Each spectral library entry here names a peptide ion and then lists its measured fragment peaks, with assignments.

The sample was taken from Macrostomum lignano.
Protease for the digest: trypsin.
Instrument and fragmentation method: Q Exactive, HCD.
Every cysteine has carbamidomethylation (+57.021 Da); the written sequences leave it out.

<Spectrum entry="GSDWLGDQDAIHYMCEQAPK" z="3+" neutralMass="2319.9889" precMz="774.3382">
<mzs>101.071 110.072 120.081 127.050 129.102 130.065 130.086 132.081 133.043 136.076 145.061 147.113 159.092 173.129 175.119 178.053 187.087 201.124 209.470 209.483 210.026 212.021 212.041 216.098 226.155 242.077 244.093 244.166 255.149 260.088 272.175 274.119 284.103 302.114 315.202 328.150 331.197 400.161 416.141 418.172 446.167 487.178 531.255 559.253 582.253 600.265 732.335 737.320 766.389 787.342 798.462 849.302 863.371 864.403 881.880 900.382 920.340 938.423 963.477 1026.440 1031.419 1163.497 1276.588 1519.598</mzs>
<intensities>7 19 8 9 16 11 4 6 4 7 6 12 100 10 13 11 5 9 7 15 24 7 5 5 11 14 6 57 5 8 10 19 5 15 11 8 8 4 4 22 10 7 9 6 11 5 6 7 4 4 7 4 9 5 22 4 7 11 6 15 4 22 6 6</intensities>
<assignment>"immonium Q" "immonium H" "" "b(2)-H2O" "y(1)-H2O" "" "y(1)-NH3" "" "immonium C(cam)" "immonium Y" "b(2)" "y(1)" "immonium W" "" "" "" "" "" "" "" "" "" "" "internal DQ-CO" "y(2)-H2O" "b(3)-H2O" "internal DQ" "y(2)" "" "b(3)" "" "internal DW-CO" "" "internal DW" "y(3)" "" "" "" "internal GDQD" "a(4)" "b(4)" "" "a(5)" "b(5)" "y(9)++" "" "y(6)" "" "" "y(13)-NH3++" "" "" "y(7)" "" "y(15)++" "" "" "y(16)++" "" "y(8)" "" "y(9)" "y(10)" ""</assignment>
</Spectrum>
Confidence: almost certain